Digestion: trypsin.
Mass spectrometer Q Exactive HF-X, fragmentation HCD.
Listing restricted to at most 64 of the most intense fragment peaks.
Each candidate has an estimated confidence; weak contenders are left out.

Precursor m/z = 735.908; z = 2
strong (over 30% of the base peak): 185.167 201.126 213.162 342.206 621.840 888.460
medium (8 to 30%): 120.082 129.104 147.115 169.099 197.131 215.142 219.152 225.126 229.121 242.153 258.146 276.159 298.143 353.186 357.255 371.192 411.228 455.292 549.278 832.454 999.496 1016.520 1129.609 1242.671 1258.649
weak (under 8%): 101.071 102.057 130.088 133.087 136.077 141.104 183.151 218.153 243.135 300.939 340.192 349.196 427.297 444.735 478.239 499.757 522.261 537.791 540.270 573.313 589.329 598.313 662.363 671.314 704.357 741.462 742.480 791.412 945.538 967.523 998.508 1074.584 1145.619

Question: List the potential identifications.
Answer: LVEIQPELAEMAK, 99%

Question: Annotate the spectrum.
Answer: 147.115 y1+; 218.153 y2+; 349.196 y3+; 478.239 y4+; 549.278 y5+; 662.363 y6+; 791.412 y7+; 888.460 y8+; 444.735 y8++; 1016.520 y9+; 1129.609 y10+; 1258.649 y11+; 213.162 b2+; 342.206 b3+; 455.292 b4+; 129.104 y1-H2O+; 130.088 y1-NH3+; 201.126 y2-NH3+; 998.508 y9-H2O+; 999.496 y9-NH3+; 499.757 y9-H2O++; 185.167 a2+; 427.297 a4+; 215.142 internal EI-CO; 225.126 internal EI-H2O; 242.153 internal IQ; 243.135 internal EI; 340.192 internal PEL; 411.228 internal PELA; 540.270 internal PELAE; 671.314 internal PELAEM; 101.071 Imm-Q; 102.057 Imm-E
Probably co-isolated: DIPAELKDLAEEK (2+, m/z 735.90): 229.121 b2+; 276.159 y2+; 589.329 y5+; 704.357 y6+; 832.454 y7+; 945.538 y8+; 1074.584 y9+; 1145.619 y10+; 1242.671 y11+